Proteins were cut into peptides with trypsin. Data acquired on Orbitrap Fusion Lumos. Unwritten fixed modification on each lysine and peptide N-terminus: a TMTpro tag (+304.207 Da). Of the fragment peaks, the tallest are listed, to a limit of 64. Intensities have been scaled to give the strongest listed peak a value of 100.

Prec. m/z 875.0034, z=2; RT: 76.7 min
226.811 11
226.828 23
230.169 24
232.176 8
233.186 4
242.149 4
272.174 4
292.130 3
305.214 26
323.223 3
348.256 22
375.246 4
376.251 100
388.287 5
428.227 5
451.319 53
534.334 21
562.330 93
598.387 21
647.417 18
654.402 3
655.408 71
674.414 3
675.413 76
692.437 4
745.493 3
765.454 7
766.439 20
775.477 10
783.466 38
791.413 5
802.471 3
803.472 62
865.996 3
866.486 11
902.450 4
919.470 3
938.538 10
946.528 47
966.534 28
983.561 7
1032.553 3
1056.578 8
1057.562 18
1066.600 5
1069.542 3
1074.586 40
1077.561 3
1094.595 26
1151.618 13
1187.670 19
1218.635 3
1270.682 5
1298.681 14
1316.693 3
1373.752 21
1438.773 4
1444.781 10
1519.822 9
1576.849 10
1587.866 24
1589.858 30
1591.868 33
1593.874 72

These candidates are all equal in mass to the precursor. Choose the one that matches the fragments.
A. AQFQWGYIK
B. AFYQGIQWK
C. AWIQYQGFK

C fits best.

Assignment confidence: firm
Fragment matches:
int IQ: 242.149
int QY: 292.130
intact tag: 305.214
a1: 348.256
b1: 376.251
int WIQ: 428.227
y1: 451.319
a2: 534.334
b2: 562.330
y2: 598.387
a3: 647.417
y3: 655.408
b3: 675.413
y4-18: 765.454
y4-17: 766.439
a4: 775.477
y4: 783.466
b4: 803.472
prec-18^2: 865.996
prec-17^2: 866.486
a5: 938.538
y5: 946.528
b5: 966.534
y6-17: 1057.562
a6: 1066.600
y6: 1074.586
b6-17: 1077.561
b6: 1094.595
b7: 1151.618
y7: 1187.670
a8: 1270.682
b8: 1298.681
y8: 1373.752